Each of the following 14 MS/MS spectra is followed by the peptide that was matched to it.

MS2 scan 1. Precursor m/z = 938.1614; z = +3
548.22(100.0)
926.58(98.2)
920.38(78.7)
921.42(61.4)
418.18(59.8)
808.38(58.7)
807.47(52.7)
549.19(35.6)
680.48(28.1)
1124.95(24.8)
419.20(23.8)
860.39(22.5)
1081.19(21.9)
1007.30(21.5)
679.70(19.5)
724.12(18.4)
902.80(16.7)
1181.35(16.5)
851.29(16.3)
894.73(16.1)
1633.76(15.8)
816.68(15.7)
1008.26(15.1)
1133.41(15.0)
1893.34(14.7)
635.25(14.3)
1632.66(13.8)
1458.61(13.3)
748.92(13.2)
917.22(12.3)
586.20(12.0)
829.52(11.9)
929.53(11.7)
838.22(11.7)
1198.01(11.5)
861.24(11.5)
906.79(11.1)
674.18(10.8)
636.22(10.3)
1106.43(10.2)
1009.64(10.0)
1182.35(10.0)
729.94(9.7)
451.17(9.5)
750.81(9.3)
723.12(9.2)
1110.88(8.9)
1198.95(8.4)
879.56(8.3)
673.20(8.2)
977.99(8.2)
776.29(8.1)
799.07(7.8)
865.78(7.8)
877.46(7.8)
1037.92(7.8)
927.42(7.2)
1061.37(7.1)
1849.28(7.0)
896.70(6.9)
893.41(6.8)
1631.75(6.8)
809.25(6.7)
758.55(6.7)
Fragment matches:
* 451.17 = y1+
* 548.22 = y2+
* 635.25 = y3+
* 920.38 = y6+
* 1007.30 = y7+
* 906.79 = y15++
* 1198.01 = y22++
* 418.18 = b1+
* 586.20 = b3+
* 673.20 = b4+
* 679.70 = b11++
* 723.12 = b12++
* 1631.75 = b14+
* 816.68 = b14++
* 860.39 = b15++
* 1133.41 = b21++
* 1061.37 = y19-H2O++
* 807.47 = b14-H2O++
* 1181.35 = y9+ or b22++
* 419.20 = b1+ isotope
* 549.19 = y2+ isotope
* 1008.26 = y7+ isotope
Assignment: [TMTpro]-LPASPSGSEDLSSVSSSPTSSPK[TMTpro] (prob. 90%)
Modified residues: a TMTpro tag on the N-terminus and a TMTpro tag on K23
Elemental formula: C107[13C]14H200N26[15N]4O45
Calculated monoisotopic mass: 2811.4635 Da

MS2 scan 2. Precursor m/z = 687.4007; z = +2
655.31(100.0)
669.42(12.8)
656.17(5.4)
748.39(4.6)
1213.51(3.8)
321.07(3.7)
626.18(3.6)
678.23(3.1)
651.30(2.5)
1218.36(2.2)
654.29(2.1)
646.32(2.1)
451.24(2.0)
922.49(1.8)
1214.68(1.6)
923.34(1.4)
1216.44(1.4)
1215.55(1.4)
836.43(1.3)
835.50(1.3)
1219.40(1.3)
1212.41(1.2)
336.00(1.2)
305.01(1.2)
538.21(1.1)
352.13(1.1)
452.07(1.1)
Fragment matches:
* 451.24 = y1+
* 651.30 = y3+
* 748.39 = y4+
* 626.18 = b3+
* 836.43 = b5+
* 678.23 = precursor-H2O++
Assignment: [TMTpro]-M[Oxidation]SSPLSK[TMTpro] (prob. 90%)
Modified residues: a TMTpro tag on the N-terminus, oxidation on M1 and a TMTpro tag on K7
Elemental formula: C47[13C]14H106N10[15N]4O18S
Calculated monoisotopic mass: 1372.7881 Da

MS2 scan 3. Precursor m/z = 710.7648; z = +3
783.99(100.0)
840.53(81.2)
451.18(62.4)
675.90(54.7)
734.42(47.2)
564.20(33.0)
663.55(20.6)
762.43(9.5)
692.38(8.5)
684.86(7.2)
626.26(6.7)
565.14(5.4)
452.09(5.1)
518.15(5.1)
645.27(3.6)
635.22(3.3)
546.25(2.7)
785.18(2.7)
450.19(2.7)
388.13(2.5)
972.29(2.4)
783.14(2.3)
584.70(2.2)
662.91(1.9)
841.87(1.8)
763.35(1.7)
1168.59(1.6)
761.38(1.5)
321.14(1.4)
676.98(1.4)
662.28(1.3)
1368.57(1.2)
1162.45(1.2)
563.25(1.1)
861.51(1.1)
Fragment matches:
* 451.18 = y1+
* 564.20 = y2+
* 663.55 = y3+
* 762.43 = y4+
* 861.51 = y5+
* 518.15 = b2+
* 972.29 = b6+
* 1168.59 = b8+
* 584.70 = b8++
* 635.22 = b9++
* 1368.57 = b10+
* 684.86 = b10++
* 734.42 = b11++
* 783.99 = b12++
* 840.53 = b13++
* 546.25 = y2-H2O+
* 645.27 = y3-H2O+
* 626.26 = b9-H2O++
* 675.90 = b10-H2O++
* 452.09 = y1+ isotope
* 565.14 = y2+ isotope
* 763.35 = y4+ isotope
Assignment: [TMTpro]-NVPQNDPVTVVVLK[TMTpro] (prob. 99%)
Modified residues: a TMTpro tag on the N-terminus and a TMTpro tag on K14
Elemental formula: C84[13C]14H166N20[15N]4O27
Calculated monoisotopic mass: 2129.2705 Da

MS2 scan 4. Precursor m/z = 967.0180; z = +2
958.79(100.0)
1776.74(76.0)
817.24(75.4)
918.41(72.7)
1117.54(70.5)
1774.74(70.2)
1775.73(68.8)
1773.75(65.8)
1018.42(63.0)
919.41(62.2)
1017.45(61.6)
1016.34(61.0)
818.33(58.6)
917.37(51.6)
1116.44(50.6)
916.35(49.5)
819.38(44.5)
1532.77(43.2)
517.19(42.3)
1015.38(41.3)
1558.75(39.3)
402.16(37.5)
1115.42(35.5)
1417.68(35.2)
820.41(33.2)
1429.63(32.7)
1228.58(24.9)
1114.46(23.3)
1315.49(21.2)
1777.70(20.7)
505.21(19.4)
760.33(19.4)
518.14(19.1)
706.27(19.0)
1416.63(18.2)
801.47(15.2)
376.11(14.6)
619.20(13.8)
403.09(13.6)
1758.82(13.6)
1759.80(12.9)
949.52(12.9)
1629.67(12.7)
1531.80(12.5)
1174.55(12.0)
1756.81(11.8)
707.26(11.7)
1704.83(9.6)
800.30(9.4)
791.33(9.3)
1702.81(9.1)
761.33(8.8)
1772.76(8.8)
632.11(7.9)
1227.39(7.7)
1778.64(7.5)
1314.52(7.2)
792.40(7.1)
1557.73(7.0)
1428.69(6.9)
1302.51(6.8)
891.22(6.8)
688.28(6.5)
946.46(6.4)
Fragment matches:
* 402.16 = y3+
* 517.19 = y4+
* 632.11 = y5+
* 760.33 = y7+
* 817.24 = y8+
* 916.35 = y9+
* 1015.38 = y10+
* 1114.46 = y11+
* 1314.52 = y13+
* 1428.69 = y14+
* 1557.73 = y15+
* 376.11 = b1+
* 505.21 = b2+
* 619.20 = b3+
* 706.27 = b4+
* 918.41 = b6+
* 1017.45 = b7+
* 1116.44 = b8+
* 1416.63 = b12+
* 1531.80 = b13+
* 1758.82 = b15+
* 800.30 = y8-NH3+
* 688.28 = b4-H2O+
* 801.47 = b5-H2O+
* 791.33 = a5+
* 403.09 = y3+ isotope
* 518.14 = y4+ isotope
* 761.33 = y7+ isotope
* 1759.80 = b15+ isotope
Assignment: [TMTpro]-AENSLVVVGGADDNLR (prob. 99%)
Modified residues: a TMTpro tag on the N-terminus
Elemental formula: C75[13C]7H138N22[15N]2O29
Calculated monoisotopic mass: 1932.0237 Da

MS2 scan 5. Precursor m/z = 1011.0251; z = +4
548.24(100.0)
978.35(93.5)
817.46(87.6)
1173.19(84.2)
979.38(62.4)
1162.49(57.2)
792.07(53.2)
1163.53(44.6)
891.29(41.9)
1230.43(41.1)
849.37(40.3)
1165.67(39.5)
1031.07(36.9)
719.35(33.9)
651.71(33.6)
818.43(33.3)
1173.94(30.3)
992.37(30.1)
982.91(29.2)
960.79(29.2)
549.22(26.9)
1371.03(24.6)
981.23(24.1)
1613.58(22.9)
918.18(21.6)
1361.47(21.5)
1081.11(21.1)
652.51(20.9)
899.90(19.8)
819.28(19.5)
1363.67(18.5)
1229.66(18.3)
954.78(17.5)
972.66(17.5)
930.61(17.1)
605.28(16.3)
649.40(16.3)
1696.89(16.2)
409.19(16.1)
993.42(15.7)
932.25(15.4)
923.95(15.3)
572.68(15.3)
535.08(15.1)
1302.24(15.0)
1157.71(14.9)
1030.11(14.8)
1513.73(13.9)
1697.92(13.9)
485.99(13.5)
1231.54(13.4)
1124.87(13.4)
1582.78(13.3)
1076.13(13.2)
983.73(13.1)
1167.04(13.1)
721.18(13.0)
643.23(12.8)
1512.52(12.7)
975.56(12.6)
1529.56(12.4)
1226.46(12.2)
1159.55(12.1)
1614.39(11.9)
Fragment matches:
* 548.24 = y2+
* 649.40 = y3+
* 817.46 = y5+
* 409.19 = y5++
* 651.71 = y10++
* 1081.11 = y18++
* 1124.87 = y19++
* 1173.19 = y20++
* 1230.43 = y21++
* 891.29 = b5+
* 978.35 = b6+
* 1162.49 = b8+
* 1582.78 = b12+
* 792.07 = b12++
* 549.22 = y2+ isotope
* 818.43 = y5+ isotope
* 979.38 = b6+ isotope
* 1163.53 = b8+ isotope
Assignment: [TMTpro]-SQEELSPSPPLLNPSTPQSTESQPTTGEPATPK[TMTpro] (prob. 90%)
Modified residues: a TMTpro tag on the N-terminus and a TMTpro tag on K33
Elemental formula: C162[13C]14H284N40[15N]4O63
Calculated monoisotopic mass: 4040.0723 Da

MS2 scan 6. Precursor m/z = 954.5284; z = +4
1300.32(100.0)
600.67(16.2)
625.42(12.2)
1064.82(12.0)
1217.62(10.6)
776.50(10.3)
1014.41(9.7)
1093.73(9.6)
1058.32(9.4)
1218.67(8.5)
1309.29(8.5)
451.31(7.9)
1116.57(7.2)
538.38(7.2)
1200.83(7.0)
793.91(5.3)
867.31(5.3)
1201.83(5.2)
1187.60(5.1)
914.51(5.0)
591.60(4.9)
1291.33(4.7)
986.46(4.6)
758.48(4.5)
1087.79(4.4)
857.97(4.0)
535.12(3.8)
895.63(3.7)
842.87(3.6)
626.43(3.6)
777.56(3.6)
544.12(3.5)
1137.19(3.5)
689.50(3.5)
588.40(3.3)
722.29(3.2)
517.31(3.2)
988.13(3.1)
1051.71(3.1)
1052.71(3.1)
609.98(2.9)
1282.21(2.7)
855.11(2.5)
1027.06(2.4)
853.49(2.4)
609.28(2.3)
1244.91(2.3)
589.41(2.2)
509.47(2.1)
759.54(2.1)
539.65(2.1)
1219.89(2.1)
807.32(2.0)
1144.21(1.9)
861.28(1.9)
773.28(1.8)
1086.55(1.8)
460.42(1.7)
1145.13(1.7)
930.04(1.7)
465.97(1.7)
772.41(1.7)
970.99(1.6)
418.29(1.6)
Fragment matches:
* 451.31 = y1+
* 538.38 = y2+
* 625.42 = y3+
* 853.49 = y5+
* 1014.41 = y16++
* 418.29 = b1+
* 517.31 = b2+
* 588.40 = b3+
* 689.50 = b4+
* 776.50 = b5+
* 1217.62 = b10+
* 1051.71 = b20++
* 758.48 = b5-H2O+
* 626.43 = y3+ isotope
* 759.54 = b5-H2O+ isotope
* 777.56 = b5+ isotope
* 1218.67 = b10+ isotope
Assignment: [TMTpro]-LVATSPGSSLPGATSASSLLQGLSFSLQDISSK[TMTpro] (prob. 99%)
Modified residues: a TMTpro tag on the N-terminus and a TMTpro tag on K33
Elemental formula: C155[13C]14H282N38[15N]4O56
Calculated monoisotopic mass: 3814.0861 Da

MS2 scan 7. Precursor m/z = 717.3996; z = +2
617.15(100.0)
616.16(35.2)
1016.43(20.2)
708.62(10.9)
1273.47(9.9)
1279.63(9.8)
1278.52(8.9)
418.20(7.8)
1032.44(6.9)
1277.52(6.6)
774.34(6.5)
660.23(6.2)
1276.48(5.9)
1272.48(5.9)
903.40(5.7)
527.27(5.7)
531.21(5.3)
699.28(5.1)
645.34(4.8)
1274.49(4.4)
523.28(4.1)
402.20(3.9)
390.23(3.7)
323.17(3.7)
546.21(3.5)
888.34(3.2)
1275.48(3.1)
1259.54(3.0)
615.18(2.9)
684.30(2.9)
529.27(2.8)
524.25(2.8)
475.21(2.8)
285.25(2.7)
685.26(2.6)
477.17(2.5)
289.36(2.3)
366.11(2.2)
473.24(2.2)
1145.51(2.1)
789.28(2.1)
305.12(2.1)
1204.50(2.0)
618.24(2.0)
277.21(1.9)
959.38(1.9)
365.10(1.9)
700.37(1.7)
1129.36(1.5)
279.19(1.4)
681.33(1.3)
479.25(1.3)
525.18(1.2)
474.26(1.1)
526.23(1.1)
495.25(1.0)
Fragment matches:
* 402.20 = y3+
* 531.21 = y4+
* 660.23 = y5+
* 789.28 = y6+
* 888.34 = y7+
* 1016.43 = y9+
* 418.20 = b1+
* 475.21 = b2+
* 546.21 = b3+
* 645.34 = b4+
* 774.34 = b5+
* 903.40 = b6+
* 1032.44 = b7+
* 1145.51 = b8+
* 1259.54 = b9+
* 529.27 = b3-NH3+
* 390.23 = a1+
* 708.62 = precursor-H2O++
Assignment: [TMTpro]-IGAVEEELNR (prob. 99%)
Modified residues: a TMTpro tag on the N-terminus
Elemental formula: C55[13C]7H105N15[15N]2O21
Calculated monoisotopic mass: 1432.7846 Da

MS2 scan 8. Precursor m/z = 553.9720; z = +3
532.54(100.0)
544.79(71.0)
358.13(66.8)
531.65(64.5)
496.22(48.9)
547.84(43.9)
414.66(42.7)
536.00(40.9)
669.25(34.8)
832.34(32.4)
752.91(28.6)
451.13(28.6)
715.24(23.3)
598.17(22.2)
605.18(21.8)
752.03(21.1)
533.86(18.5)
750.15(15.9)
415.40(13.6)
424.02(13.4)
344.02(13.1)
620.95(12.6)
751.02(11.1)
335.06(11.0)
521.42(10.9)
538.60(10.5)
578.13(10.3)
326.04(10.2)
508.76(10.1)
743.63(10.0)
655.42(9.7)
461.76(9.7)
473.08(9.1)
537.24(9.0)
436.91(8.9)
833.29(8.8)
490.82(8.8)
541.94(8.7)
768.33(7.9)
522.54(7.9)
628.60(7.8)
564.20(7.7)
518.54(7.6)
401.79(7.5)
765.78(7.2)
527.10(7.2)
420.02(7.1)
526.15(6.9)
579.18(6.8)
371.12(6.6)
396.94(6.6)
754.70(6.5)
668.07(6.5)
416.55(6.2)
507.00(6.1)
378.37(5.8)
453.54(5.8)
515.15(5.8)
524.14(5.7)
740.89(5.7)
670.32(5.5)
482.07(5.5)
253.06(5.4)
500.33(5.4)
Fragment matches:
* 451.13 = y1+
* 598.17 = y2+
* 669.25 = y3+
* 335.06 = y3++
* 832.34 = y4+
* 473.08 = y5++
* 541.94 = y6++
* 620.95 = y8++
* 578.13 = b3+
* 715.24 = b4+
* 358.13 = b4++
* 414.66 = b5++
* 496.22 = b6++
* 531.65 = b7++
* 605.18 = b8++
* 547.84 = precursor-H2O+++
* 670.32 = y3+ isotope
* 833.29 = y4+ isotope
Assignment: [TMTpro]-DTGHIYAM[Oxidation]K[TMTpro] (prob. 99%)
Modified residues: a TMTpro tag on the N-terminus, oxidation on M8 and a TMTpro tag on K9
Elemental formula: C61[13C]14H120N14[15N]4O21S
Calculated monoisotopic mass: 1658.8947 Da

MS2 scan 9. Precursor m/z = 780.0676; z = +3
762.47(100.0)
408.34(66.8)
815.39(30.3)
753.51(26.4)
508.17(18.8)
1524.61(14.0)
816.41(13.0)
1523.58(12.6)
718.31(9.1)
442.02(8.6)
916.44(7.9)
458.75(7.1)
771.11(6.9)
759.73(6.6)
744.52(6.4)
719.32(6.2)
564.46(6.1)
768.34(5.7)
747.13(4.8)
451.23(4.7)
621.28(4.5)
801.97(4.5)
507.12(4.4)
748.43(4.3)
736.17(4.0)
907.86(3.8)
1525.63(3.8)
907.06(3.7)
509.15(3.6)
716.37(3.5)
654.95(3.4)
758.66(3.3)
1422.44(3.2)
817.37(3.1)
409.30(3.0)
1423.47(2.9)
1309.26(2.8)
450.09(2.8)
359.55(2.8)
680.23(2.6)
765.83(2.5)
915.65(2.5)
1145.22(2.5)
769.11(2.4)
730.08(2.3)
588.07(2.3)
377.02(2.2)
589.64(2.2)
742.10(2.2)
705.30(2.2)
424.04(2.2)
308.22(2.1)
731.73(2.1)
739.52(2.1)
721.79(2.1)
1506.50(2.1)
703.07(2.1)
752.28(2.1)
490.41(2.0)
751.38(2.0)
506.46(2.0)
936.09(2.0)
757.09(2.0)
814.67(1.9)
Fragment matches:
* 451.23 = y1+
* 508.17 = y2+
* 621.28 = y3+
* 718.31 = y4+
* 815.39 = y5+
* 408.34 = y5++
* 916.44 = y6+
* 458.75 = y6++
* 1422.44 = b9+
* 1523.58 = b10+
* 762.47 = b10++
* 1506.50 = b10-NH3+
* 753.51 = b10-H2O++
* 509.15 = y2+ isotope
* 816.41 = y5+ isotope
* 1423.47 = b9+ isotope
* 1524.61 = b10+ isotope
Assignment: [TMTpro]-QDDM[Oxidation]TSFYNTPPLGK[TMTpro] (prob. 99%)
Modified residues: a TMTpro tag on the N-terminus, oxidation on M4 and a TMTpro tag on K15
Elemental formula: C91[13C]14H162N20[15N]4O33S
Calculated monoisotopic mass: 2337.1808 Da

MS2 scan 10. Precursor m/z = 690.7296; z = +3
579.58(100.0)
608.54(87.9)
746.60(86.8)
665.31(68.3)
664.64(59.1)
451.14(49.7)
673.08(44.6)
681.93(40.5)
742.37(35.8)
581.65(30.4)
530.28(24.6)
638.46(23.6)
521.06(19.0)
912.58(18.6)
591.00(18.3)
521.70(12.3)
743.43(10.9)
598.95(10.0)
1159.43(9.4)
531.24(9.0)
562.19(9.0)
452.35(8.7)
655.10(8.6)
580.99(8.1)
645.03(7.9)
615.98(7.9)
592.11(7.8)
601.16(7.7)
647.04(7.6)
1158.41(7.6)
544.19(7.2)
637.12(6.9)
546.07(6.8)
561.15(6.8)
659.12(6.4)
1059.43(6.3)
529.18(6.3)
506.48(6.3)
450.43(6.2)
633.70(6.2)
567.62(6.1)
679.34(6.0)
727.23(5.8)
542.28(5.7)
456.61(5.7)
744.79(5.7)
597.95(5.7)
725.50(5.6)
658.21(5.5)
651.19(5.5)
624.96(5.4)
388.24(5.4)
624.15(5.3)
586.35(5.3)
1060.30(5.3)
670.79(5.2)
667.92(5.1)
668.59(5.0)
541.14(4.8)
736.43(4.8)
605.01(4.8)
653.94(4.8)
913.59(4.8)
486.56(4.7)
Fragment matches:
* 451.14 = y1+
* 742.37 = y3+
* 912.58 = y5+
* 506.48 = y6++
* 1059.43 = b7+
* 530.28 = b7++
* 608.54 = b9++
* 665.31 = b10++
* 746.60 = b11++
* 562.19 = y2-NH3+
* 655.10 = y9-H2O++
* 521.70 = b7-H2O++ or b7-NH3++
* 579.58 = y2+ or b8++
* 743.43 = y3+ isotope
* 913.59 = y5+ isotope
* 1060.30 = b7+ isotope
Assignment: [TMTpro]-DPLNDTVVGLYQK[TMTpro] (prob. 99%)
Modified residues: a TMTpro tag on the N-terminus and a TMTpro tag on K13
Elemental formula: C81[13C]14H154N18[15N]4O28
Calculated monoisotopic mass: 2069.1654 Da

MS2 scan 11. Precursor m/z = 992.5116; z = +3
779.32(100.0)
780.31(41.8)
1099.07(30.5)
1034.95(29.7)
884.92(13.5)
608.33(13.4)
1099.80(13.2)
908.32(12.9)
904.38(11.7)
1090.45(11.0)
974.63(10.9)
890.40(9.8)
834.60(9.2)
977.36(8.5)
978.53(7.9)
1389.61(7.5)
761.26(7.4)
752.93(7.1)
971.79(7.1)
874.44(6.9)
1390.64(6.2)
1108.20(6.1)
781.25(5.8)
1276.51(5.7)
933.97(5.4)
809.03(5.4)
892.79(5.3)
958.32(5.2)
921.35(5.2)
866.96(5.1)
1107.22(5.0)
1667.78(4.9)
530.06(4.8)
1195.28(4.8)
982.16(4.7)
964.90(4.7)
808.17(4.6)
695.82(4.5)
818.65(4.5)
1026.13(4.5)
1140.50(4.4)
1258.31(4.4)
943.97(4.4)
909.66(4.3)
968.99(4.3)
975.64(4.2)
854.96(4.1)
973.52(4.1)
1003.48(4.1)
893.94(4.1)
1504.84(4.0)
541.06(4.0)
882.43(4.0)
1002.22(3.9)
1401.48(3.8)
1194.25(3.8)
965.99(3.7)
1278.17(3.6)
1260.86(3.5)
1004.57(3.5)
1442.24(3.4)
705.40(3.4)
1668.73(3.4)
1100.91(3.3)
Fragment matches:
* 779.32 = y7+
* 908.32 = y8+
* 874.44 = b5+
* 1003.48 = b6+
* 1090.45 = b7+
* 1276.51 = b8+
* 1389.61 = b9+
* 1667.78 = b11+
* 834.60 = b11++
* 884.92 = b12++
* 1034.95 = b15++
* 1099.07 = b16++
* 890.40 = y8-H2O+
* 904.38 = b13-H2O++
* 780.31 = y7+ isotope
* 1390.64 = b9+ isotope
* 1668.73 = b11+ isotope
Assignment: [TMTpro]-ELDVLESWLDYTGELEPPEPLAR (prob. 90%)
Modified residues: a TMTpro tag on the N-terminus
Elemental formula: C129[13C]7H208N28[15N]2O44
Calculated monoisotopic mass: 2974.5136 Da

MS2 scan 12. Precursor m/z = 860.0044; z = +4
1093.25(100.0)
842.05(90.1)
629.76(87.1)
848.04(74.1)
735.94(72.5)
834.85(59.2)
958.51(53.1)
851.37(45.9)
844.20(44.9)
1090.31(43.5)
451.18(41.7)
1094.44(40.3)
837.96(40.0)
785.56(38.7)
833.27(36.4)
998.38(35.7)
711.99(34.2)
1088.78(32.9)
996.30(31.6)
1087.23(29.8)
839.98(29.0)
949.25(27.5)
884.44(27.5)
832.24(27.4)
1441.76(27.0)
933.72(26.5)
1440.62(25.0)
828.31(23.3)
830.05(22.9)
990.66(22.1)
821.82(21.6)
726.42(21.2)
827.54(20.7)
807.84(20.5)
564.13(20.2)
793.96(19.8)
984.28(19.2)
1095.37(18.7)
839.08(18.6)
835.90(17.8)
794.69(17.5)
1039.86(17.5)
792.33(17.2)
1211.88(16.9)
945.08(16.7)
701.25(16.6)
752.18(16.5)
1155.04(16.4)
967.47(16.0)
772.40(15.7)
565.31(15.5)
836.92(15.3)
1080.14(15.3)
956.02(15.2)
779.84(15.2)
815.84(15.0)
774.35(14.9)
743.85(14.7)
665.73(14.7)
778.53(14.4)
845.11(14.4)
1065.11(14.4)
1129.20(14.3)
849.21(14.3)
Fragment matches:
* 451.18 = y1+
* 701.25 = y3+
* 984.28 = y15++
* 1090.31 = y17++
* 629.76 = b6++
* 735.94 = b8++
* 785.56 = b9++
* 884.44 = b11++
* 998.38 = b13++
* 1155.04 = b16++
* 996.30 = y22+++ or b22+++
Assignment: [TMTpro]-FSTSVK[TMTpro]PDVVVQVTVLAENNHIK[TMTpro] (prob. 99%)
Modified residues: a TMTpro tag on the N-terminus, a TMTpro tag on K6 and a TMTpro tag on K23
Elemental formula: C137[13C]21H261N33[15N]6O44
Calculated monoisotopic mass: 3435.9911 Da

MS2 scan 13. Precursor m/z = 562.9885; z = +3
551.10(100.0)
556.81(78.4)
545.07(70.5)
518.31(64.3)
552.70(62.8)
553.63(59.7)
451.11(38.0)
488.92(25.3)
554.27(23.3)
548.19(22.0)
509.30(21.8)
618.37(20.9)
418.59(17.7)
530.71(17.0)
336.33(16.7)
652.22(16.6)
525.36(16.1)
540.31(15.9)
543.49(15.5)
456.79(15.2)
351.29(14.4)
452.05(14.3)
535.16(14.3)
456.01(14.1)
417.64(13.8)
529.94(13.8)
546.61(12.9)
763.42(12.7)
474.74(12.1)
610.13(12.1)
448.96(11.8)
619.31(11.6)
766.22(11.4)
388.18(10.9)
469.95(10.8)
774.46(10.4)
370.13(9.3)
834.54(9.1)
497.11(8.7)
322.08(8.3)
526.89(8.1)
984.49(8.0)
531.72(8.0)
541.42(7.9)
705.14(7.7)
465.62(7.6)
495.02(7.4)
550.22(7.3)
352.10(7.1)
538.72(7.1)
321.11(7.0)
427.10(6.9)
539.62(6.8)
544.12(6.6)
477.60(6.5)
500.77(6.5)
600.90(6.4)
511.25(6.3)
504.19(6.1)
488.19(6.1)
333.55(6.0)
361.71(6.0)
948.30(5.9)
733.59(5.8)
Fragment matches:
* 451.11 = y1+
* 652.22 = y3+
* 370.13 = y4++
* 427.10 = y5++
* 705.14 = b4+
* 834.54 = b5+
* 417.64 = b5++
* 948.30 = b6+
* 474.74 = b6++
* 518.31 = b7++
* 465.62 = b6-H2O++
* 509.30 = b7-H2O++
* 552.70 = b8-H2O++
* 548.19 = y7++ or y2-NH3+
* 556.81 = precursor-H2O+++
* 452.05 = y1+ isotope
Assignment: [TMTpro]-LSSLENSSNK[TMTpro] (prob. 99%)
Modified residues: a TMTpro tag on the N-terminus and a TMTpro tag on K10
Elemental formula: C59[13C]14H125N15[15N]4O25
Calculated monoisotopic mass: 1685.9445 Da

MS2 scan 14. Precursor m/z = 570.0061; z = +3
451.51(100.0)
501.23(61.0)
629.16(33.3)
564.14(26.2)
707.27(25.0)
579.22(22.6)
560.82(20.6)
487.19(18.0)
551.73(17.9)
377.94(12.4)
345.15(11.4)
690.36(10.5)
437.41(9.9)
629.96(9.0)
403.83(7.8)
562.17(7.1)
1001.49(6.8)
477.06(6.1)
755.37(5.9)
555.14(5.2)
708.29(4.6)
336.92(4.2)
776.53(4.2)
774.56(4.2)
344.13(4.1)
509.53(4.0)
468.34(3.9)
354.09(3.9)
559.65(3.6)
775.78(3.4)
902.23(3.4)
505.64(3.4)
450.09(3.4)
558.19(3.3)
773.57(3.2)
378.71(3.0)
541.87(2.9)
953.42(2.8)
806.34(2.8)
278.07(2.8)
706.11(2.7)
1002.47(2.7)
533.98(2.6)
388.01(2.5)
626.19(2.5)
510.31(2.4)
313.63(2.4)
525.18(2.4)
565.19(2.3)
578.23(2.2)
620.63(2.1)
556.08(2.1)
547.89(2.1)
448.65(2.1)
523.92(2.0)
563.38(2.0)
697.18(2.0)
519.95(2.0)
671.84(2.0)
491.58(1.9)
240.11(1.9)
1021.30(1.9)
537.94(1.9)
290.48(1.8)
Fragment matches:
* 579.22 = y2+
* 707.27 = y3+
* 806.34 = y4+
* 403.83 = y4++
* 953.42 = y5+
* 541.87 = y6++
* 555.14 = b2+
* 626.19 = b3+
* 755.37 = b4+
* 377.94 = b4++
* 1001.49 = b6+
* 501.23 = b6++
* 629.16 = b8++
* 690.36 = y3-NH3+
* 451.51 = b5++ or y1+
* 564.14 = precursor-H2O+++
* 556.08 = b2+ isotope
* 708.29 = y3+ isotope
* 1002.47 = b6+ isotope
Assignment: [TMTpro]-IHAEFVQQK[TMTpro] (prob. 99%)
Modified residues: a TMTpro tag on the N-terminus and a TMTpro tag on K9
Elemental formula: C66[13C]14H128N16[15N]4O20
Calculated monoisotopic mass: 1706.9965 Da

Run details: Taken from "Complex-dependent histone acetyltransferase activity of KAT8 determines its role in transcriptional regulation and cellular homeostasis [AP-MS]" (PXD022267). The biological material was derived from Homo sapiens. Experimental condition: strain: THP-1; material: cells, anti-FLAG immunoprecipitate; treatment: anti-FLAG pull-down; mixed bait: parental, FLAG-KANSL2, FLAG-KANSL3, FLAG-KAT8. Digestion was done with trypsin. Measured on Orbitrap Fusion Lumos (CID). Fragments were measured at unit resolution, so match them within 0.5 m/z.